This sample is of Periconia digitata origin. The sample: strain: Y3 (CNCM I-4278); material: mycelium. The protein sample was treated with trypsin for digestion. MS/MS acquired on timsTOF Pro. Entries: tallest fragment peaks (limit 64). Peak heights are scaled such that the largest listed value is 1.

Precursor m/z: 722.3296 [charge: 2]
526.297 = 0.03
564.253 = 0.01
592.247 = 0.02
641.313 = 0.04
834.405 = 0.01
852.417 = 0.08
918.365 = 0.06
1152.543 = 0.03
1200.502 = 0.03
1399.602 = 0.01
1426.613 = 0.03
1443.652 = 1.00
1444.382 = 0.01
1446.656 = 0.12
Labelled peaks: 526.297: y5 | 641.313: y6 | 852.417: y9 | 1152.543: y11 | 592.247: b4 | 918.365: b8 | 1200.502: b11 | 834.405: y9-H2O | 564.253: a4 | 1443.652: precursor
Interpretation: YQYHPGGDPNAPK (prob. 90%)
PTMs: none; Elemental formula: C65H90N18O20; Intensity explained: 88%; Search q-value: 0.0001; Source protein: Uncharacterized protein (PDIGIT_LOCUS10819, A0A9W4UKL6); Protein positions: 101-113; Species: Periconia digitata; Order not shown by the fragments: Y1-Q2, Y3-H4, P5-G7, P9-A11, P12-K13